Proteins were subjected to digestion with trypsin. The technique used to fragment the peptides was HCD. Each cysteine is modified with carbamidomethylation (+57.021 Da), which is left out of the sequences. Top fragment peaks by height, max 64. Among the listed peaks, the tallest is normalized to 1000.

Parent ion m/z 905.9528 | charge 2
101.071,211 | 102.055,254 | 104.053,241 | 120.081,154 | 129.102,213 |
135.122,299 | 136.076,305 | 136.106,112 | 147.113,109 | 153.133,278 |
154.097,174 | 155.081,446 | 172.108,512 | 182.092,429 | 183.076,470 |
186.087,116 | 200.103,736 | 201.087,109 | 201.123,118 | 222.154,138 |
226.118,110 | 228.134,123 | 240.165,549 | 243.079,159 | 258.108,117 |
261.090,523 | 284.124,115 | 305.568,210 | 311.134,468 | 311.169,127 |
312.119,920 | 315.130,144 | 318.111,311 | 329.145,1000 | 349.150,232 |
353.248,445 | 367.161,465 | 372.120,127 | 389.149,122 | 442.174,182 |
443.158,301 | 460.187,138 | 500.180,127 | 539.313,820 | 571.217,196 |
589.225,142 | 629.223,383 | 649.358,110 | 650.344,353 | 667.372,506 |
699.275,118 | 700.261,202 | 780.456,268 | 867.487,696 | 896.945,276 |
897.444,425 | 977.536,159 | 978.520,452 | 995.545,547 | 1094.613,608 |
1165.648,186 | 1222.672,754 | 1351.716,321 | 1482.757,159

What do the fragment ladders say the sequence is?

The precursor ion at m/z 905.9528 carries charge 2+, so its neutral mass is 1809.891 Da.

y series (read from the C-terminus; start 19.018, water plus a proton):
y1 153.133: +134.115 = K(+6.02)
y2 240.165: +87.032 = S
y3 353.248: +113.083 = L/I
y ion 539.313: +186.065 = a gap that may be W, or A + D, or E + G (this step gives no order)
y ion 667.372: +128.059 = Q
y ion 780.456: +113.084 = L/I
y ion 867.487: +87.031 = S
y ion 995.545: +128.058 = Q
y ion 1094.613: +99.068 = V
y ion 1165.648: +71.035 = A
y ion 1222.672: +57.024 = G
y ion 1351.716: +129.044 = E
y ion 1482.757: +131.041 = M
Going from the last y ion to the whole peptide (MH+): 328.14 = an unresolved gap

The b ions, taken from the N-terminus, build up from a proton (1.007):
b2 200.103: +199.096 = a gap that may be A + Q (this step gives no order)
b3 329.145: +129.042 = E
b4 460.187: +131.042 = M
b5 589.225: +129.038 = E

What the steps support is <199.096>EMEGAVQSLQ<186.065>LSK(+6.02); they leave the rest open. L is written for L/I.

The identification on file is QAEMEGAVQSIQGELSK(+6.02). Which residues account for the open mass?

The gap of 199.096 is QA, calculated 199.096.
The gap of 186.065 is GE, calculated 186.064.
Total: 1809.887 Da calculated, 1809.891 Da from the precursor.

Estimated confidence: confident
Labelled peaks: 153.13 y1 +K(+6.02); 240.17 y2 +S; 353.25 y3 +L; 539.31 y5 +GE; 667.37 y6 +Q; 780.46 y7 +I; 867.49 y8 +S; 995.55 y9 +Q; 1094.61 y10 +V; 1165.65 y11 +A; 1222.67 y12 +G; 1351.72 y13 +E; 1482.76 y14 +M; 200.10 b2 +QA; 329.15 b3 +E; 460.19 b4 +M; 589.23 b5 +E; 135.12 y1-H2O; 136.11 y1-NH3; 222.15 y2-H2O; 649.36 y6-H2O; 650.34 y6-NH3; 977.54 y9-H2O; 978.52 y9-NH3; 182.09 b2-H2O; 183.08 b2-NH3; 311.13 b3-H2O; 312.12 b3-NH3; 442.17 b4-H2O; 443.16 b4-NH3; 571.22 b5-H2O; 629.22 b6-NH3; 699.28 b7-H2O; 700.26 b7-NH3; 101.07 a1; 172.11 a2; 896.95 p-H2O 2+; 897.44 p-NH3 2+; 186.09 internal QG; 201.09 internal AE; 201.12 internal SI; 228.13 internal VQ; 243.08 internal EM-H2O; 258.11 internal EGA; 261.09 internal EM; 315.13 internal QGE; 318.11 internal MEG; 389.15 internal MEGA; 102.06 immonium E; 104.05 immonium M